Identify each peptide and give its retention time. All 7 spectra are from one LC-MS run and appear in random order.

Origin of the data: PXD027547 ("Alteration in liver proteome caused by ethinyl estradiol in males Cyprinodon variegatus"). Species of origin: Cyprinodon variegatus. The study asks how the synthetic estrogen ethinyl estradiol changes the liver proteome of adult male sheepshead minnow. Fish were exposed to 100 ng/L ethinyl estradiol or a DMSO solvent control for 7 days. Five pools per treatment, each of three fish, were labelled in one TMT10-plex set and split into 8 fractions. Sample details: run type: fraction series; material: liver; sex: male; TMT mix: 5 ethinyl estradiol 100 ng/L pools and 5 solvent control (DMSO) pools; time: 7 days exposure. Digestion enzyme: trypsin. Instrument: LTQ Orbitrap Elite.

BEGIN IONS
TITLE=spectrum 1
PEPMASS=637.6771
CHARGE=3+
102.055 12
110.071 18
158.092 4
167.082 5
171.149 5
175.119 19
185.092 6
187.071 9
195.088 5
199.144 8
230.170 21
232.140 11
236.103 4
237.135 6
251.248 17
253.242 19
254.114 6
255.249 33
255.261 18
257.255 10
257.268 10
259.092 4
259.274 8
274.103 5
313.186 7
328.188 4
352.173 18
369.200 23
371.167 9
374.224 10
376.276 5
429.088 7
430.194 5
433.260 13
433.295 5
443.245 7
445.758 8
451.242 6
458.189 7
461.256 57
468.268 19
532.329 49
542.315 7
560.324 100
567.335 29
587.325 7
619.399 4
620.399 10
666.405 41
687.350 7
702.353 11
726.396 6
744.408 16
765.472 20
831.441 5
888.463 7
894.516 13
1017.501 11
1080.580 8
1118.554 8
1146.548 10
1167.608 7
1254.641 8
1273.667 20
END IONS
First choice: [TMT6plex]-GSSVPSSGEEVVVVHGR [99%]
Peak annotations:
102.055	immonium E
110.071	immonium H
158.092	y1-NH3+
167.082	internal PS-H2O
171.149	internal VV-CO
175.119	y1+
185.092	internal PS
187.071	internal GE
195.088	internal HG
199.144	internal VV
230.170	whole tag
232.140	y2+
237.135	internal VH
259.092	internal EE
274.103	internal SGE
328.188	internal EVV
352.173	y3-NH3+
369.200	y3+
374.224	b2+
433.260	a3+
443.245	b3-H2O+
451.242	y4-NH3+
458.189	internal PSSGE
461.256	b3+
468.268	y4+
532.329	a4+
542.315	b4-H2O+
560.324	b4+
567.335	y5+
666.405	y6+
726.396	b6-H2O+
744.408	b6+
765.472	y7+
831.441	b7+
888.463	b8+
894.516	y8+
1017.501	b9+
1080.580	y10+
1118.554	a10+
1146.548	b10+
1167.608	y11+
1254.641	y12+
tR = 73.3 min

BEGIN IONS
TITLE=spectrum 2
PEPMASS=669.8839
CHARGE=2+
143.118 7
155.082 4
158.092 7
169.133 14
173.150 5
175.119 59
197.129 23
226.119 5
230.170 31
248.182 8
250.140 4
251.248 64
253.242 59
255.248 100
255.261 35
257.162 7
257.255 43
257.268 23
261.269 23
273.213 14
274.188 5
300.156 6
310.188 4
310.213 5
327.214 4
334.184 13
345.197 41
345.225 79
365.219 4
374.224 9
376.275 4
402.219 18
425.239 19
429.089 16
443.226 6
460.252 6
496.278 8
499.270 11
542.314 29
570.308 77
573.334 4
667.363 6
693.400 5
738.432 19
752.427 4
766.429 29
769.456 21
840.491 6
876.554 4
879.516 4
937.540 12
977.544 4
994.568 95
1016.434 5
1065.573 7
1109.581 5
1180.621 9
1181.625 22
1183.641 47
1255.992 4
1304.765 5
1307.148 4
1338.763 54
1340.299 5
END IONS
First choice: [TMT6plex]-DGPAPVIDAVR [99%]
Peak annotations:
155.082	internal GP
158.092	y1-NH3+
169.133	internal PV-CO
175.119	y1+
197.129	internal PV
226.119	internal GPA
230.170	whole tag
257.162	y2-NH3+
274.188	y2+
300.156	internal IDA
310.213	internal PVI
327.214	y3-H2O+
345.197	b1+
345.225	y3+
365.219	internal PAPV
374.224	a2+
402.219	b2+
425.239	internal PVID
443.226	y4-NH3+
460.252	y4+
496.278	internal PVIDA
499.270	b3+
542.314	a4+
570.308	b4+
573.334	y5+
667.363	b5+
738.432	a6+
752.427	y7-NH3+
766.429	b6+
769.456	y7+
840.491	y8+
879.516	b7+
937.540	y9+
977.544	y10-NH3+
994.568	y10+
1065.573	b9+
1338.763	prec+
tR = 95.4 min

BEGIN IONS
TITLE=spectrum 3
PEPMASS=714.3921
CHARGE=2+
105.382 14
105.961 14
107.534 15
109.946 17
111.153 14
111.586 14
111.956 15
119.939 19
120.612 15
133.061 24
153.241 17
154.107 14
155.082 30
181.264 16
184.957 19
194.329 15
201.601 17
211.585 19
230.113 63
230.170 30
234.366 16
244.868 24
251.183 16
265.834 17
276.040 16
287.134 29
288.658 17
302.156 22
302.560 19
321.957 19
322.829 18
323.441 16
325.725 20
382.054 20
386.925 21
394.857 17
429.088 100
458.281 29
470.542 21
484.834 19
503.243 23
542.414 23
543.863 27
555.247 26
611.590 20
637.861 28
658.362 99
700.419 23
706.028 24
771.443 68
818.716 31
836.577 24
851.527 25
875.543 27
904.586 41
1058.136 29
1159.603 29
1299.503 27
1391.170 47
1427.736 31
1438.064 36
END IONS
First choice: [TMT6plex]-IDAELLDAAGPN [90%]
Peak annotations:
133.061	y1+
230.113	y2+
230.170	whole tag
287.134	y3+
458.281	b2+
658.362	b4+
771.443	b5+
tR = 154.0 min

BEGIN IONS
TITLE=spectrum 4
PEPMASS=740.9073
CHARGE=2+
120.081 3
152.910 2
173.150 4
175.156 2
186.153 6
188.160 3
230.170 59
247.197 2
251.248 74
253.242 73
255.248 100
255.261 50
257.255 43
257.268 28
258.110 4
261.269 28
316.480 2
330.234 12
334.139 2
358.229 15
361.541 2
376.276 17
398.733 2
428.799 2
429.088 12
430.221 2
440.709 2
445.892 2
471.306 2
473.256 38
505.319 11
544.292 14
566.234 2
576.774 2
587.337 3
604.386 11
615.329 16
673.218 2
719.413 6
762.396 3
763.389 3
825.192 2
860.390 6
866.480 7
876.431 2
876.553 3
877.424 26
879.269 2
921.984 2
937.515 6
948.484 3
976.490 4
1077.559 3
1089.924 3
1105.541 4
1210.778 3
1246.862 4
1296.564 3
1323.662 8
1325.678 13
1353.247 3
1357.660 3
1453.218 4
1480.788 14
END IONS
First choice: [TMT6plex]-QN[Deamidated]AAFDVEK[TMT6plex] [99%]
Peak annotations:
120.081	immonium F
230.170	whole tag
258.110	internal N[Deamidated]AA
330.234	a1+
334.139	internal AFD
358.229	b1+
376.276	y1+
473.256	b2+
505.319	y2+
544.292	b3+
587.337	a4+
604.386	y3+
615.329	b4+
719.413	y4+
762.396	b5+
860.390	b6-NH3+
866.480	y5+
877.424	b6+
937.515	y6+
976.490	b7+
1105.541	b8+
tR = 96.4 min

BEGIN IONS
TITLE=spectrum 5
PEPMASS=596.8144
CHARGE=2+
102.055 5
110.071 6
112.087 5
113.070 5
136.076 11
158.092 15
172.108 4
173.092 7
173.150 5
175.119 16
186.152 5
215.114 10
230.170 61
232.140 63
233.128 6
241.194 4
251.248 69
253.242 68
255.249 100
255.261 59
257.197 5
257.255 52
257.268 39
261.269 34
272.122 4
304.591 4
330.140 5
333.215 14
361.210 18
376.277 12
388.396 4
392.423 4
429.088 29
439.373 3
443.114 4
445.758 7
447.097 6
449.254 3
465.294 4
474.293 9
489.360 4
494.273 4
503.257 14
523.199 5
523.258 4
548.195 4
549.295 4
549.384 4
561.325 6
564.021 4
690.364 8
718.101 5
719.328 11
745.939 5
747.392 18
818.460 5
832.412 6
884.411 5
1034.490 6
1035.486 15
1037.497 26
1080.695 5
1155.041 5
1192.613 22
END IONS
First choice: [TMT6plex]-MISEGVDGR [99%]
Peak annotations:
102.055	immonium E
112.087	immonium R-NH3
158.092	y1-NH3+
175.119	y1+
215.114	y2-NH3+
230.170	whole tag
232.140	y2+
272.122	internal GVD
330.140	y3-NH3+
333.215	a1+
361.210	b1+
474.293	b2+
503.257	y5+
561.325	b3+
690.364	b4+
719.328	y7+
747.392	b5+
832.412	y8+
1192.613	prec+
tR = 77.1 min

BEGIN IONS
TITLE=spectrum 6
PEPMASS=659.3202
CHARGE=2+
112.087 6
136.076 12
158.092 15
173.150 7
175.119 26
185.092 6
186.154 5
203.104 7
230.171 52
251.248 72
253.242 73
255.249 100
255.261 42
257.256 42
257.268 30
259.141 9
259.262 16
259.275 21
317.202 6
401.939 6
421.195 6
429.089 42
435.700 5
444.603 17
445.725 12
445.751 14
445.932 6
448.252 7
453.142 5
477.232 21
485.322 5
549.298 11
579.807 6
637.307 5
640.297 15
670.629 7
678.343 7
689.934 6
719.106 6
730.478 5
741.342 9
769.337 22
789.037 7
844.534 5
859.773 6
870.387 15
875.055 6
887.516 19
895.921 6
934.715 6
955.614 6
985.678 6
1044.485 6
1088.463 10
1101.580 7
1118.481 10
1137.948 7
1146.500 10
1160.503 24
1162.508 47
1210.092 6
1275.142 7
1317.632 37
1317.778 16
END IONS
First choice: [TMT6plex]-SC[Carbamidomethyl]YETATTR [99%]
Peak annotations:
112.087	immonium R-NH3
136.076	immonium Y
158.092	y1-NH3+
175.119	y1+
230.171	whole tag
259.141	y2-NH3+
317.202	b1+
448.252	y4+
477.232	b2+
549.298	y5+
640.297	b3+
678.343	y6+
741.342	a4+
769.337	b4+
870.387	b5+
1317.632	prec+
tR = 49.6 min

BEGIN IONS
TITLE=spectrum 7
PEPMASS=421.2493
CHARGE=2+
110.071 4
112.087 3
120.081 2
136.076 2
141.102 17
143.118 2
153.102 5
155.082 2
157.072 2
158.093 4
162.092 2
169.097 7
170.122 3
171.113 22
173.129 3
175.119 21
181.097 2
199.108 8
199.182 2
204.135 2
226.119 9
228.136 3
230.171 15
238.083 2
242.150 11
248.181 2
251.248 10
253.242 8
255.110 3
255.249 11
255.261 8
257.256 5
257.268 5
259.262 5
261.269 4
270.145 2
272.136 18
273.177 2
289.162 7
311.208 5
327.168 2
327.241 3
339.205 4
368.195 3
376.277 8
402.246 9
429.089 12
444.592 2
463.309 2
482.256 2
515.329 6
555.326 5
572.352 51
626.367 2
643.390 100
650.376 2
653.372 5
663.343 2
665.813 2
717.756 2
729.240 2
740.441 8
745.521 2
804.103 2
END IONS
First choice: TPAGLINR [99%]
Peak annotations:
112.087	immonium R-NH3
141.102	internal PA-CO
158.093	y1-NH3+
169.097	internal PA
171.113	a2+
175.119	y1+
181.097	b2-H2O+
199.108	b2+
226.119	internal PAG
228.136	internal IN
242.150	a3+
270.145	b3+
272.136	y2-NH3+
289.162	y2+
327.168	b4+
339.205	internal PAGL
402.246	y3+
515.329	y4+
555.326	y5-NH3+
572.352	y5+
626.367	y6-NH3+
643.390	y6+
740.441	y7+
tR = 51.5 min